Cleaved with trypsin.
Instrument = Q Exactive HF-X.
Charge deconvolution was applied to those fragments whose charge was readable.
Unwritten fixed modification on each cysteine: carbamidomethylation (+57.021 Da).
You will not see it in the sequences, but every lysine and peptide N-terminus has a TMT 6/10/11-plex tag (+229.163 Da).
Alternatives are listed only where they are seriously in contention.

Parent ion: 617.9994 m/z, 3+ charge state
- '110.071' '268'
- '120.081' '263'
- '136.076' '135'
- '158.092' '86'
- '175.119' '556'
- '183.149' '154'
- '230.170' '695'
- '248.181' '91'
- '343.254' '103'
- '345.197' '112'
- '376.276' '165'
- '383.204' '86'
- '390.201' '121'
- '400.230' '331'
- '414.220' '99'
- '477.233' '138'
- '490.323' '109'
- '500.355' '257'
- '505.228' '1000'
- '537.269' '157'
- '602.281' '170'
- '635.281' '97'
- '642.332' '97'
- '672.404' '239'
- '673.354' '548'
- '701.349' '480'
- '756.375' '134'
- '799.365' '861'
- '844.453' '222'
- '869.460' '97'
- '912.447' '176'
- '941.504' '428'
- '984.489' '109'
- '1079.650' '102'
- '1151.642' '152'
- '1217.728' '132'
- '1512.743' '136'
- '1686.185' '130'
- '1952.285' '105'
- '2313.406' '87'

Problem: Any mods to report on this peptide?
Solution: No, none.

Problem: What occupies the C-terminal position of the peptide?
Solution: Residue: arginine (R).

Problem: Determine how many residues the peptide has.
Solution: Number of residues: 15.

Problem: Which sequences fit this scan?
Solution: {"DCPVPLPGDGDLLVR": "confident"}

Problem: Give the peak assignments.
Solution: y1-NH3 at 158.09; y1 at 175.12; cleaved tag at 230.17; b1 at 345.20; y8-NH3^2+ at 414.22; a2 at 477.23; y4 at 500.36; b2 at 505.23; int(PLPGDG) at 537.27; b3 at 602.28; y6 at 672.40; a4 at 673.35; b4 at 701.35; y8 at 844.45; y9 at 941.50; y11 at 1151.64

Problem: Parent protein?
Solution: Prostaglandin reductase 3 (PTGR3, Q8N4Q0), residues 54 to 68.